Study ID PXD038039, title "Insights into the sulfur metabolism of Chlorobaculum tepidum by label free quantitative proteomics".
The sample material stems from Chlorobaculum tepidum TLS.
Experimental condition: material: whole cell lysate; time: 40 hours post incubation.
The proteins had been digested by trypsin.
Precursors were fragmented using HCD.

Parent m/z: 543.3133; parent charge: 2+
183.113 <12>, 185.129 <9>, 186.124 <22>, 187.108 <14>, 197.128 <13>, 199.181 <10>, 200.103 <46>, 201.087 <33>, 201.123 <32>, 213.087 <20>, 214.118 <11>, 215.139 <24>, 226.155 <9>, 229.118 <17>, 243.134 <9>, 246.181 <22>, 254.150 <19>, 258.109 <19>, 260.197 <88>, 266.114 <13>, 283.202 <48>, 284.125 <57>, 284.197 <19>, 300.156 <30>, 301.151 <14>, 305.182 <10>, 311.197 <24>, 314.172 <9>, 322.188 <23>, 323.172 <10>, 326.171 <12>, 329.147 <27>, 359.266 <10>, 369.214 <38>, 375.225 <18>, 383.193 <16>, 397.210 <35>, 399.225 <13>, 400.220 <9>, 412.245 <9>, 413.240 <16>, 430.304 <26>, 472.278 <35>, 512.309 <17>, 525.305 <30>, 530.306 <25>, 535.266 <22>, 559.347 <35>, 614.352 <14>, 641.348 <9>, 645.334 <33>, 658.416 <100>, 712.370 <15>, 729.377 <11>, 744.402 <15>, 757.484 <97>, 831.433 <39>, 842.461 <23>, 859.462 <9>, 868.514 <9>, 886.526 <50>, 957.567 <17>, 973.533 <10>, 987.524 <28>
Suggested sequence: AGAEVVEALVK
Match confidence: secure, 99%
Close rivals: -
Mods: none
Calculated monoisotopic mass: 1084.6128 Da
Precursor mass error: -0.7 ppm
Explained intensity: 36%
Backbone bonds with an ion: 8 of 10
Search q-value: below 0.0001
Protein match: Geranylgeranyl diphosphate reductase (bchP, Q8KAB0)
Residues: 105-115
Protein's organism: Chlorobaculum tepidum
Precursor neutral mass: 1084.612 Da
Residues whose order the peaks leave open: A1-G2, V10-K11
Fragment ions:
200.103  b3+
246.181  y2+
258.109  int. GAE
284.197  int. ALV
300.156  int. AEV
301.151  a4+
314.172  int. EAL
329.147  b4+
359.266  y3+
399.225  int. AEVV
413.240  int. VEAL
430.304  y4+
559.347  y5+
658.416  y6+
757.484  y7+
868.514  y8-H2O+
886.526  y8+
957.567  y9+